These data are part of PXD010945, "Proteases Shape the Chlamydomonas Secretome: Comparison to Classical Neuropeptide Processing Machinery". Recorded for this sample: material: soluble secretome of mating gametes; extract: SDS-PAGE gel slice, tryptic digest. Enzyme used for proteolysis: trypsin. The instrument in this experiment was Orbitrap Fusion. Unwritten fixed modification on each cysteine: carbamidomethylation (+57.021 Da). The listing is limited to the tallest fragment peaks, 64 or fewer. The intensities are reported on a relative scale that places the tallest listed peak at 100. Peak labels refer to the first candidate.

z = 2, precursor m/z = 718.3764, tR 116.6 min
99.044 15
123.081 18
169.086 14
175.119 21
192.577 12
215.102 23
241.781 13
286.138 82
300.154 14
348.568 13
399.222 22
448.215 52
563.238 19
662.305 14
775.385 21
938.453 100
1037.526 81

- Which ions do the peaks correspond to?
  175.119: y1 +R, 448.215: y4 +SAD, 563.238: y5 +D, 662.305: y6 +V, 775.385: y7 +L, 938.453: y8 +Y, 1037.526: y9 +V, 215.102: b2 +VD, 286.138: b3 +A, 399.222: b4 +I, 300.154: internal-DAI

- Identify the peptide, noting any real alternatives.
  VDAIVYLVDSADR
Assignment confidence: high, 99%

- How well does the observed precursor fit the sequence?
  Compared with the calculated m/z (718.3750), the error amounts to +1.9 ppm.